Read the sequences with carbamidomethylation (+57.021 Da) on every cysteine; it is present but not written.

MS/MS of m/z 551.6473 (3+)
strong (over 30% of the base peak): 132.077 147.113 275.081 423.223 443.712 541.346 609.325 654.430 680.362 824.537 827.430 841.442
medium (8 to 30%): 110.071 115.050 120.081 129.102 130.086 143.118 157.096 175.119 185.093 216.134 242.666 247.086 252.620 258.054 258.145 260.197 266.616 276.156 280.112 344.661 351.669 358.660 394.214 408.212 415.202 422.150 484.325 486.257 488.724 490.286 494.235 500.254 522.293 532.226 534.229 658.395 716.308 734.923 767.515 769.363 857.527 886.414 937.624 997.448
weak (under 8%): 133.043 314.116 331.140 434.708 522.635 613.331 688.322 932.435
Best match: SPHEQHLGILGPVLR
Certainty: very high
Modifications: none | Calculated monoisotopic mass: 1651.9158 Da | Error: +2.6 ppm | Bond coverage: 9 of 14 | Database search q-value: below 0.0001
Fragment matches: 110.071 (imm(H)), 157.096 (a2), 175.119 (y1), 185.093 (b2), 242.666 (y4++), 358.660 (b6++), 415.202 (b7++), 434.708 (b8-H2O++), 443.712 (b8++), 484.325 (y4), 490.286 (y13+++), 500.254 (b9++), 522.635 (y14+++), 532.226 (internal HEQH), 541.346 (y5), 654.430 (y6), 716.308 (b6), 734.923 (y13++), 767.515 (y7), 824.537 (y8), 886.414 (b8), 937.624 (y9)
Probably mixed in: NCFASVFEK/2 at m/z 551.26, with 147.113 (y1), 275.081 (b2), 276.156 (y2), 422.150 (b3), 423.223 (y3), 522.293 (y4), 609.325 (y5), 680.362 (y6), 827.430 (y7)

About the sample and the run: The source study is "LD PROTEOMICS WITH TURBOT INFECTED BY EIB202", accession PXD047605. The sample under study is from Scophthalmus maximus. Experimental condition: material: liver lipid droplets; time: 48 hours post-injection; treatment: PBS injection (control). Peptides were produced with trypsin as the protease. The measurements used Q Exactive HF as the mass spectrometer and HCD for fragmentation.